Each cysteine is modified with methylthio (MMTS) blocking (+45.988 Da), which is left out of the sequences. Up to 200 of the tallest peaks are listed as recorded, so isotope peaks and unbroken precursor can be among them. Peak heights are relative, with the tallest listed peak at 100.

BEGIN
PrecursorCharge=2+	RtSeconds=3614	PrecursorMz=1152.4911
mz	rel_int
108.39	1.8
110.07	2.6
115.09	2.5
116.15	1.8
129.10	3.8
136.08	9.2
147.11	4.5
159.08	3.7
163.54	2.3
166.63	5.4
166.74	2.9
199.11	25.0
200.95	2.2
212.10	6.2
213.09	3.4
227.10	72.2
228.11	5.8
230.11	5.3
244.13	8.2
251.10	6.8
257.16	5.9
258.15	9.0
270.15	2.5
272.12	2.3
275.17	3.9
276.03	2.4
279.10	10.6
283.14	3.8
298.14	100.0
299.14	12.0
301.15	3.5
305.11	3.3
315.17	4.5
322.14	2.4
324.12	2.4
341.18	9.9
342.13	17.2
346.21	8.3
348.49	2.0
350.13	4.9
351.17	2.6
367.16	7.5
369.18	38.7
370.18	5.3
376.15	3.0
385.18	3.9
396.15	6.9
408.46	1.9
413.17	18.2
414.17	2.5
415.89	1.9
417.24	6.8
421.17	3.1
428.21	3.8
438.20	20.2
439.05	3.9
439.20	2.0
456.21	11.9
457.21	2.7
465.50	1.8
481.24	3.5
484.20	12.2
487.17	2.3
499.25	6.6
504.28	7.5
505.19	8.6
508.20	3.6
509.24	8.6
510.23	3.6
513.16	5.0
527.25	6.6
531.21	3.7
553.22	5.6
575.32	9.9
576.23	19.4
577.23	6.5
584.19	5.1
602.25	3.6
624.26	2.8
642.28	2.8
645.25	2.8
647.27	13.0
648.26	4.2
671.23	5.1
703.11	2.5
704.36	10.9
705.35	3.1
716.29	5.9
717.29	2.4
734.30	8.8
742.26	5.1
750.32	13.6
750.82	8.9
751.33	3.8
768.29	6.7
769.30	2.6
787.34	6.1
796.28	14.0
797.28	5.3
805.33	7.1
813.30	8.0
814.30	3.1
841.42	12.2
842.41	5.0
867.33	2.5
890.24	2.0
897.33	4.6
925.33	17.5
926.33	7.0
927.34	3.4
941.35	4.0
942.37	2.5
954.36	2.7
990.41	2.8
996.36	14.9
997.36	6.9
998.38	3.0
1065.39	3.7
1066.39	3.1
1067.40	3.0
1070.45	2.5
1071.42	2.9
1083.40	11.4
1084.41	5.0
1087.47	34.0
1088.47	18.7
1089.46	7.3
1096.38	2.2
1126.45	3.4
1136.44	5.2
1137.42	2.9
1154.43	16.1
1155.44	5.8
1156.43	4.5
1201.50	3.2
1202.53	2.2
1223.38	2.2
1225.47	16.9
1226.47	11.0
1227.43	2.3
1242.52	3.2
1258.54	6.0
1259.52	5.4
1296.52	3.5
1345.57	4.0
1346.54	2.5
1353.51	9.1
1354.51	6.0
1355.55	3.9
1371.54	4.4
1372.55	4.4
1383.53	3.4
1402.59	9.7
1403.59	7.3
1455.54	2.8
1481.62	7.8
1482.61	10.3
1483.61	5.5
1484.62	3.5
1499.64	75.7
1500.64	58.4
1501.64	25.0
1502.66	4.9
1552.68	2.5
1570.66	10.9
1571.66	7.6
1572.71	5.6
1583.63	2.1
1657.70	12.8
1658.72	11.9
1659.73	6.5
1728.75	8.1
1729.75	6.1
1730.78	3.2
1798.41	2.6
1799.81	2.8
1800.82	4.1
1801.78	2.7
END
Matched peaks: 110.07 = imm(H), 129.10 = y(1)-H2O, 136.08 = imm(Y), 147.11 = y(1), 212.10 = int. AAS-H2O, 230.11 = int. AAS, 251.10 = a(2), 257.16 = y(2)-H2O, 258.15 = y(2)-NH3, 272.12 = int. EAA, 275.17 = y(2), 279.10 = b(2), 298.14 = int. PEA, 299.14 = int. PEA isotope, 301.15 = int. AASA, 324.12 = int. DPE-H2O, 342.13 = int. DPE, 346.21 = y(3), 369.18 = int. PEAA, 370.18 = int. PEAA isotope, 376.15 = b(3), 417.24 = y(4), 456.21 = int. PEAAS, 457.21 = int. PEAAS isotope, 504.28 = y(5), 505.19 = b(4), 510.23 = int. PGSGNP, 513.16 = int. PCHE, 527.25 = int. PEAASA, 575.32 = y(6), 576.23 = b(5), 577.23 = b(5) isotope, 584.19 = int. PCHEA, 647.27 = b(6), 671.23 = int. PCHEAS, 704.36 = y(7), 716.29 = b(7)-H2O, 717.29 = b(7)-H2O isotope, 734.30 = b(7), 750.32 = y(15)++, 750.82 = y(15)++ isotope, 751.33 = y(15)++ 2nd isotope, 787.34 = b(8)-H2O, 805.33 = b(8), 841.42 = y(8), 990.41 = y(9), 1070.45 = y(10)-NH3, 1087.47 = y(10), 1088.47 = y(10) isotope, 1089.46 = y(10) 2nd isotope, 1201.50 = y(11), 1258.54 = y(12), 1345.57 = y(13), 1402.59 = y(14), 1403.59 = y(14) isotope, 1481.62 = y(15)-H2O, 1482.61 = y(15)-NH3, 1483.61 = y(15)-NH3 isotope, 1484.62 = y(15)-NH3 2nd isotope, 1499.64 = y(15), 1500.64 = y(15) isotope, 1501.64 = y(15) 2nd isotope, 1552.68 = y(16)-H2O, 1570.66 = y(16), 1571.66 = y(16) isotope, 1657.70 = y(17), 1728.75 = y(18), 1729.75 = y(18) isotope
Assignment: YDPEAASAPGSGNPCHEASAAQK
Match confidence: very strong, 99%
Other candidates: none in contention
Modified residues: only the fixed ones | Monoisotopic mass: 2302.9583 Da | Intensity explained: 55% | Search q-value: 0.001 | Protein's organism: Homo sapiens | Observed mass: 2302.968 Da | Order not fixed by the main ion series: Y1-D2

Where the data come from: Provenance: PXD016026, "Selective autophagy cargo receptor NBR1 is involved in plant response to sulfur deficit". Species of origin: Arabidopsis thaliana. Sample conditions: treatment: sulfur sufficient. Enzyme: trypsin. Acquisition details: instrument LTQ Orbitrap Velos, fragmentation HCD.